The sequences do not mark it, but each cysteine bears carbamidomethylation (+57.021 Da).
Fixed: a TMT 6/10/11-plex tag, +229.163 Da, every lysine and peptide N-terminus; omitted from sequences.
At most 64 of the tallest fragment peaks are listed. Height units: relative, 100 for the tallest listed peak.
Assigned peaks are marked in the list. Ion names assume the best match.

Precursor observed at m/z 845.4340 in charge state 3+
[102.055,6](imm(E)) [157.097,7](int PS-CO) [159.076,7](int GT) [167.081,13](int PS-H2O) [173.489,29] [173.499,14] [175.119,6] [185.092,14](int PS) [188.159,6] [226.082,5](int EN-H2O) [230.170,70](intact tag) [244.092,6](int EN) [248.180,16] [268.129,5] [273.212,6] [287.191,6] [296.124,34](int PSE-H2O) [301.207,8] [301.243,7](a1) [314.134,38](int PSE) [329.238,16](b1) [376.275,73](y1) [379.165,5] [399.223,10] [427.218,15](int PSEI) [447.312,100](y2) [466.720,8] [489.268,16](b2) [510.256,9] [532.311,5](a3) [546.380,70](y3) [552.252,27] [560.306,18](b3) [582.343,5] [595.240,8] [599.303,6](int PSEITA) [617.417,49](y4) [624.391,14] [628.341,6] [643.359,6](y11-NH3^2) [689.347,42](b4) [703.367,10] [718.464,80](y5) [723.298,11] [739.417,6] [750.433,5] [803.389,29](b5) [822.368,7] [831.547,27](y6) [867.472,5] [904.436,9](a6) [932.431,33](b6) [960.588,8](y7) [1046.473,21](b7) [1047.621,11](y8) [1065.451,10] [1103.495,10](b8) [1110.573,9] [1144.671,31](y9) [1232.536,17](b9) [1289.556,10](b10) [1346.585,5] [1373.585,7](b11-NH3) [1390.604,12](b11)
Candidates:
1. VCAENENGEGTPSEITAVAK, probability 99%
Modifications: only the fixed ones; Formula: C100[13C]8H178N26[15N]2O39S; Theoretical neutral mass: 2533.2736 Da; Mass error: +2.6 ppm; Explained intensity: 78%; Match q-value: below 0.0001; Observed mass: 2533.280 Da; Order taken from the database: none

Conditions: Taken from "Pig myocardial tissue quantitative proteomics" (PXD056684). The biological material was derived from Sus scrofa domesticus. Protein cleavage by trypsin. Spectra from Orbitrap Fusion, fragmentation method HCD.